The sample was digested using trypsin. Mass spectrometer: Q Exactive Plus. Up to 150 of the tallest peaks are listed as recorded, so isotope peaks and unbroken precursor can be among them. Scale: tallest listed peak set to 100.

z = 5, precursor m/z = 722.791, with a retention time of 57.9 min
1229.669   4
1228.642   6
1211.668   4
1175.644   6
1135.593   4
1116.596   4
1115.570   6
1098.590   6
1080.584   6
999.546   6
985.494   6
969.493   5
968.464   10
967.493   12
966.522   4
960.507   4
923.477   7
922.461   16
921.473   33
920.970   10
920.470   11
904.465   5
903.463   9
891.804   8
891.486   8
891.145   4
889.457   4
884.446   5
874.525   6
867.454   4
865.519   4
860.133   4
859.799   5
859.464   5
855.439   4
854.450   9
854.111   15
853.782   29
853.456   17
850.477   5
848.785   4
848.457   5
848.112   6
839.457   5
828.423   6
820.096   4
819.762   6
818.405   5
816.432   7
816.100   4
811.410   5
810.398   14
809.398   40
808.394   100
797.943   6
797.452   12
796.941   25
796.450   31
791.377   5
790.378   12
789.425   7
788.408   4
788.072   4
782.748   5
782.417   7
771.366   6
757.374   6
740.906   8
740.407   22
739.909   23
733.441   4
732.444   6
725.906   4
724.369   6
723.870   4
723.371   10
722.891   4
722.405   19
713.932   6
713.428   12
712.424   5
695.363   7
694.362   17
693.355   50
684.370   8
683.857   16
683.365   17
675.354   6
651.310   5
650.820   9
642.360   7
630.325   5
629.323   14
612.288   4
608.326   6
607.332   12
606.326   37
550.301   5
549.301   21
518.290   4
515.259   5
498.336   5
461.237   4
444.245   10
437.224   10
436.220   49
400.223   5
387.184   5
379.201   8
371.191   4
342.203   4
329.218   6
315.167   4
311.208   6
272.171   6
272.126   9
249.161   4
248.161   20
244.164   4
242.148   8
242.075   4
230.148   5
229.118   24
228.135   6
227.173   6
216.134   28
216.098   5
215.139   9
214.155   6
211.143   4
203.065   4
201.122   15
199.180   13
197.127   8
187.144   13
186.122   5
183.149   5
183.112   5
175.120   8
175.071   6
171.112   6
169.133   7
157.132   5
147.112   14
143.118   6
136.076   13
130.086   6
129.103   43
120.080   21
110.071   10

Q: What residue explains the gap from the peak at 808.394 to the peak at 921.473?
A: The gap equals 113.079 and corresponds to leucine or isoleucine (L/I), which has a residue mass of 113.084.

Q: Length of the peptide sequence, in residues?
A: 33 amino acid residues.

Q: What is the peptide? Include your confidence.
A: SKLDGQPELFIHIIPDKTNNTLTIIDSGIGMTK (confidence 0.99)

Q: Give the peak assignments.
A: 110.071 = imm(H), 120.080 = imm(F), 129.103 = y1-H2O, 130.086 = y1-NH3, 143.118 = GI-CO internal, 147.112 = y1, 171.112 = GI internal, 175.071 = DS-CO internal, 183.149 = IP-CO internal, 187.144 = TL-CO internal, 197.127 = TL-H2O internal, 199.180 = II-CO internal, 201.122 = LD-CO internal, 203.065 = DS internal, 211.143 = IP internal, 215.139 = TL internal, 216.098 = TN internal, 216.134 = b2, 227.173 = II internal, 228.135 = GIG internal, 229.118 = LD internal, 230.148 = y2-H2O, 248.161 = y2, 311.208 = b3-H2O, 315.167 = b6^2+, 329.218 = b3, 342.203 = IID internal, 379.201 = y3, 436.220 = y4, 437.224 = y4 isotope, 444.245 = b4, 461.237 = y9^2+, 549.301 = y5, 550.301 = y5 isotope, 606.326 = y6, 607.332 = y6 isotope, 612.288 = b6-NH3, 629.323 = b6, 630.325 = b6 isotope, 675.354 = y7-H2O, 683.365 = b12^2+, 693.355 = y7, 694.362 = y7 isotope, 695.363 = y7 2nd isotope, 739.909 = b13^2+, 740.407 = b13^2+ isotope, 740.906 = b13^2+ 2nd isotope, 788.072 = b21^3+, 788.408 = b21^3+ isotope, 789.425 = y15^2+, 790.378 = y8-H2O, 791.377 = y8-H2O isotope, 796.450 = b14^2+, 808.394 = y8, 809.398 = y8 isotope, 810.398 = y8 2nd isotope, 859.464 = b23^3+, 859.799 = b23^3+ isotope, 860.133 = b23^3+ 2nd isotope, 903.463 = y9-H2O, 904.465 = y9-H2O isotope, 921.473 = y9, 966.522 = b17^2+, 1115.570 = b10, 1135.593 = y11, 1228.642 = b11, 1229.669 = b22-NH3^2+